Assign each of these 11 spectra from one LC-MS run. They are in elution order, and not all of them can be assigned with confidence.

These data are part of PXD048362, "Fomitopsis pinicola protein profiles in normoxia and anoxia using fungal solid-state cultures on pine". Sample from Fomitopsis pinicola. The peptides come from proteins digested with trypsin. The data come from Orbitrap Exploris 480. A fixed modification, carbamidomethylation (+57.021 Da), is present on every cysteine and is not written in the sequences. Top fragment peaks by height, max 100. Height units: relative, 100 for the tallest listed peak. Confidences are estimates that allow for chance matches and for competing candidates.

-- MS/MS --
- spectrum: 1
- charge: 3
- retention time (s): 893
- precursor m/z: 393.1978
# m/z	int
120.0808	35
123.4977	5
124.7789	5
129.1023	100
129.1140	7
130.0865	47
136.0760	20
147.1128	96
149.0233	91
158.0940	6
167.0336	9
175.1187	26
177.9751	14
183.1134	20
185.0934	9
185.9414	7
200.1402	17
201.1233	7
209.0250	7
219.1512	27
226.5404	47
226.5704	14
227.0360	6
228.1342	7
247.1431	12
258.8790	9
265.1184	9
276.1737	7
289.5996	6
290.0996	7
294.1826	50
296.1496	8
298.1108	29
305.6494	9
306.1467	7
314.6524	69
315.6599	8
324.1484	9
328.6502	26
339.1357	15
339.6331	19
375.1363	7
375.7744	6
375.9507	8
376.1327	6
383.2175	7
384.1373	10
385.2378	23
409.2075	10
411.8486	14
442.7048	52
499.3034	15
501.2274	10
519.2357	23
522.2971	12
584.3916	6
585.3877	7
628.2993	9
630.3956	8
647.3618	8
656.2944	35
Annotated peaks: immonium F (120.0808), y1-H2O (129.1023), immonium R (129.1140), y1-NH3 (130.0865), y1 (147.1128), y2 (294.1826), b6^2 (328.6502), y3 (409.2075), b8^2 (442.7048), b5-H2O (501.2274), b5 (519.2357), y4 (522.2971), a6 (628.2993), b6 (656.2944)
Match: MRGSSHIDFK - 99%
Calculated mass: 1176.5710 Da | Explained intensity: 42% | Precursor neutral mass: 1176.572 Da

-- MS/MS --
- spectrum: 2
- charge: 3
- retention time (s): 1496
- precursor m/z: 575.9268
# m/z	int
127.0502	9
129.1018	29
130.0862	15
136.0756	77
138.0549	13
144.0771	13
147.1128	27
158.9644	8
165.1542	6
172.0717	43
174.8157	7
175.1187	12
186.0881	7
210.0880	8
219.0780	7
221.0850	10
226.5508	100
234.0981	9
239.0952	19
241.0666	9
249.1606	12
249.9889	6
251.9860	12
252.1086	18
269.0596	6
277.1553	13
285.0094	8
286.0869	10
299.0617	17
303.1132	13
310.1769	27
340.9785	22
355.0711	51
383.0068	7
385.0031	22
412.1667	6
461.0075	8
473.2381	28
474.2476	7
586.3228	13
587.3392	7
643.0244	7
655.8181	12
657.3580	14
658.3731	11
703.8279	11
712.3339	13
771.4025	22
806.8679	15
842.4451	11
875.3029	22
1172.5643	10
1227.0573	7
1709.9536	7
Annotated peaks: y1-H2O (129.1018), y1-NH3 (130.0862), immonium Y (136.0756), a2 (144.0771), y1 (147.1128), b2 (172.0717), GGH internal (252.1086), b3-NH3 (286.0869), b3 (303.1132), y2 (310.1769), y3 (473.2381), y4 (586.3228), y5 (657.3580), y13-NH3^2 (703.8279), y13^2 (712.3339), y6 (771.4025), y7 (842.4451), y10 (1172.5643)
Match: NGMGGHNSEANALYYK - 99%
Calculated mass: 1724.7577 Da | Explained intensity: 44% | Precursor neutral mass: 1724.759 Da

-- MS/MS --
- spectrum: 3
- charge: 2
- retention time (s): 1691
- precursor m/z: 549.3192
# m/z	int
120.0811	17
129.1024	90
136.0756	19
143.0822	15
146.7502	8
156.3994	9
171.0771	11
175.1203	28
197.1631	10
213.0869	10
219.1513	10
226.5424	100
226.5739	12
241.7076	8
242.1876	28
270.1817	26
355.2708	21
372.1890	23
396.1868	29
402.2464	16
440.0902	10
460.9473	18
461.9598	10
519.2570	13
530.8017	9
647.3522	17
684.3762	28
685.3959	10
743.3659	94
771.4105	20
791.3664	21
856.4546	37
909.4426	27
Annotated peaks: y1 (175.1203), b2 (242.1876), b3 (355.2708), y6^2 (372.1890), y3 (402.2464), y6 (743.3659), y7 (856.4546)
Match: LKLPEDVQR - 95%
Calculated mass: 1096.6241 Da | Explained intensity: 31% | Precursor neutral mass: 1096.624 Da

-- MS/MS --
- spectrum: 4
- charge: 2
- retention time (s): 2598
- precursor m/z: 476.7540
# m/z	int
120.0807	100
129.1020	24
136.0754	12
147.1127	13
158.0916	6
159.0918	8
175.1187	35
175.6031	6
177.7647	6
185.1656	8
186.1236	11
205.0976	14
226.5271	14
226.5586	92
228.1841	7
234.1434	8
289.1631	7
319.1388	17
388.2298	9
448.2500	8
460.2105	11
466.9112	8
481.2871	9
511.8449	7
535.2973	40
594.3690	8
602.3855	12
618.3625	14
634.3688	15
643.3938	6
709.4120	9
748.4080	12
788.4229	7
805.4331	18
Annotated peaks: immonium F (120.0807), y1-NH3 (158.0916), y1 (175.1187), b2 (205.0976), y2 (289.1631), b3 (319.1388), y3 (388.2298), y4 (535.2973), y5 (634.3688), y6 (748.4080), y7 (805.4331)
Match: FGNVFVNR - 99%
Calculated mass: 951.4926 Da | Explained intensity: 47% | Precursor neutral mass: 951.493 Da

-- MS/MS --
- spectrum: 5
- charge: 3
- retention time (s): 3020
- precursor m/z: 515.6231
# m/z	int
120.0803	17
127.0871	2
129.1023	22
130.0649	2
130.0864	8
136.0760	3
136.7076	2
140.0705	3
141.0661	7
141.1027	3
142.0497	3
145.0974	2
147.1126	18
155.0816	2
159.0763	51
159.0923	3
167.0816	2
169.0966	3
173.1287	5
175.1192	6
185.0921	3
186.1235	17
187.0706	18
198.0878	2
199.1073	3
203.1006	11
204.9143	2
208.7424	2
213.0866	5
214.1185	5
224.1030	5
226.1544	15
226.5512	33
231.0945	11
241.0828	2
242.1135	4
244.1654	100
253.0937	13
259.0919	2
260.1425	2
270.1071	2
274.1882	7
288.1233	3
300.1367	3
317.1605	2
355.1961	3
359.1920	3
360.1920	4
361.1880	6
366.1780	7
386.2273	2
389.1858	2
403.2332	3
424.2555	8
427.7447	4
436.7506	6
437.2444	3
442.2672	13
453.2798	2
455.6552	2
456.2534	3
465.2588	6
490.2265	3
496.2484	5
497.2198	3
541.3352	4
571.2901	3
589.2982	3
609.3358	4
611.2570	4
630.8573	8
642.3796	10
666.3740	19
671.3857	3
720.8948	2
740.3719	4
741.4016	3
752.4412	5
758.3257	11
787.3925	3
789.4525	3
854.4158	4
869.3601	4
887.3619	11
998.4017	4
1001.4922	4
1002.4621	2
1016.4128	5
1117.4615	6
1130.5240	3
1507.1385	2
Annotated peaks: immonium F (120.0803), y1 (175.1192), a2 (186.1235), b2 (214.1185), y2 (274.1882), y3 (403.2332), y11^2 (630.8573), y12^2 (666.3740), y6-NH3 (752.4412)
Match: NVASGFTVPIREVR - 90%
Calculated mass: 1543.8471 Da | Explained intensity: 13% | Precursor neutral mass: 1543.847 Da
Apparently also in the isolation window: DATEEFNMLHDPK (3+), giving y1 (147.1126), b2 (187.0706), y2 (244.1654), y3 (359.1920), y4 (496.2484), y5 (609.3358), y6 (740.3719), y7 (854.4158), y8 (1001.4922), y9 (1130.5240)

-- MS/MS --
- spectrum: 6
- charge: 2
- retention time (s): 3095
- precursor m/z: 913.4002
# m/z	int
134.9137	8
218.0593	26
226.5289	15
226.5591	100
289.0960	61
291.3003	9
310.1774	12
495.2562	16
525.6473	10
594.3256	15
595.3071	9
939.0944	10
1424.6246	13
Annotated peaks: b2 (218.0593), b3 (289.0960), y2 (310.1774), y4 (495.2562), y5 (594.3256), y12 (1424.6246)
Match: CGALDEEDNEVVNAYK - 90%
Calculated mass: 1824.7836 Da | Explained intensity: 47% | Precursor neutral mass: 1824.786 Da

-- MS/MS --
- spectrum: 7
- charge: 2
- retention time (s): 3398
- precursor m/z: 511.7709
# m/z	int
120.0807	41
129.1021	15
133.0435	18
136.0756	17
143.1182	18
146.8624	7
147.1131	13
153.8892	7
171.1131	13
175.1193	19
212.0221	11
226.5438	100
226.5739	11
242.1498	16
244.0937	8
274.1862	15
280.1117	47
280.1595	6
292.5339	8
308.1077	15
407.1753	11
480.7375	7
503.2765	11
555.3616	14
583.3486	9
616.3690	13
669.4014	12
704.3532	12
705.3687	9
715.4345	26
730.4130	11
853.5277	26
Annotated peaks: immonium F (120.0807), y1-H2O (129.1021), a1 (133.0435), y1 (147.1131), a2 (280.1117), b2 (308.1077), b3 (407.1753), y4 (503.2765), y5 (616.3690), y6 (715.4345)
Match: CFVLNELK - 98%
Calculated mass: 1021.5267 Da | Explained intensity: 37% | Precursor neutral mass: 1021.527 Da
Apparently also in the isolation window: AVAINPLLGR (2+), giving b2 (171.1131), y1 (175.1193), b3 (242.1498), y5 (555.3616), y6 (669.4014), y8 (853.5277)

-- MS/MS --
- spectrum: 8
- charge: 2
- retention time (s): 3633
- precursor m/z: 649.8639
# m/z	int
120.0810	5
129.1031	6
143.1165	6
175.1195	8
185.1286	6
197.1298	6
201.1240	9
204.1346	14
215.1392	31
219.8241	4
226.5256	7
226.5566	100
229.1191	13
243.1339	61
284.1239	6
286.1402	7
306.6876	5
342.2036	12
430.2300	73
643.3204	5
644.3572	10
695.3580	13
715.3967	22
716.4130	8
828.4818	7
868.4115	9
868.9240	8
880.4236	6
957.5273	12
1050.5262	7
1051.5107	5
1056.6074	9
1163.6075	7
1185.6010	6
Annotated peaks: y1-H2O (129.1031), LA internal (185.1286), EV-CO internal (201.1240), y2 (204.1346), a2 (215.1392), EV internal (229.1191), b2 (243.1339), PEG internal (284.1239), b3 (342.2036), y4 (430.2300), y6 (644.3572), y7 (715.3967), y8 (828.4818), y9 (957.5273), y10 (1056.6074)
Match: IEVELATIPEGK - 99%
Calculated mass: 1297.7129 Da | Explained intensity: 57% | Precursor neutral mass: 1297.713 Da

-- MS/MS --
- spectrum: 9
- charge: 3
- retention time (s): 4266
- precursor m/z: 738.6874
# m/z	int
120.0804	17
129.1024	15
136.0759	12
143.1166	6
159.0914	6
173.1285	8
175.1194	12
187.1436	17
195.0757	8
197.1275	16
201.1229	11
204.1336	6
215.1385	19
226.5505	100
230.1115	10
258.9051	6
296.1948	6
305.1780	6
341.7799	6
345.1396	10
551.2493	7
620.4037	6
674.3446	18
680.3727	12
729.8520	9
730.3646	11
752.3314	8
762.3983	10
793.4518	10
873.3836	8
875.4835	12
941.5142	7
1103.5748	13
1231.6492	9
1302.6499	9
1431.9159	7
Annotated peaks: immonium F (120.0804), immonium Y (136.0759), y1 (175.1194), b2 (230.1115), b3 (345.1396), y5 (680.3727), y6 (793.4518), y8 (1103.5748), y9 (1231.6492)
Match: TQDLSDDHAQYFIYQTLR - 90%
Calculated mass: 2213.0389 Da | Explained intensity: 23% | Precursor neutral mass: 2213.040 Da

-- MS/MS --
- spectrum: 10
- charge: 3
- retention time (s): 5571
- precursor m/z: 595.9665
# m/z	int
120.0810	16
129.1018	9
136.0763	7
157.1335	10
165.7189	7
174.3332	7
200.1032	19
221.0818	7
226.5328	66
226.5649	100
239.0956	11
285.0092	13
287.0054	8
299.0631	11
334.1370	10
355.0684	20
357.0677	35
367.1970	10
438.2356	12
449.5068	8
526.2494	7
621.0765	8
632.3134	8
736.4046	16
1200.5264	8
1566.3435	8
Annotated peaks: immonium F (120.0810), y1-H2O (129.1018), immonium Y (136.0763), b2 (200.1032), y3 (367.1970), y4 (438.2356), b6 (632.3134), y7 (736.4046)
Match: AQVFDALSSMANIAGYK - 90%
Calculated mass: 1784.8767 Da | Explained intensity: 22% | Precursor neutral mass: 1784.878 Da

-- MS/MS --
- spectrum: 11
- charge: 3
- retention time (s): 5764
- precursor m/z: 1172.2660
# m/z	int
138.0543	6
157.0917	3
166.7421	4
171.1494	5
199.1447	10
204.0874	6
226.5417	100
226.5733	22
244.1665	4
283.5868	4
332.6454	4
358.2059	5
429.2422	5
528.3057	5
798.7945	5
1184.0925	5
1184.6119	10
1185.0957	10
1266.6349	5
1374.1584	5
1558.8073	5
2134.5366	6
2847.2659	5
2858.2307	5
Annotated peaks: a2 (171.1494), b2 (199.1447), y2 (244.1665), y3 (358.2059), y4 (429.2422), b5 (528.3057), y22^2 (1184.0925)
Match: VVVETLQSEYPQLTLDHTLVDSASMVMVANPK - 60%; else other - 40%
Precursor neutral mass: 3513.776 Da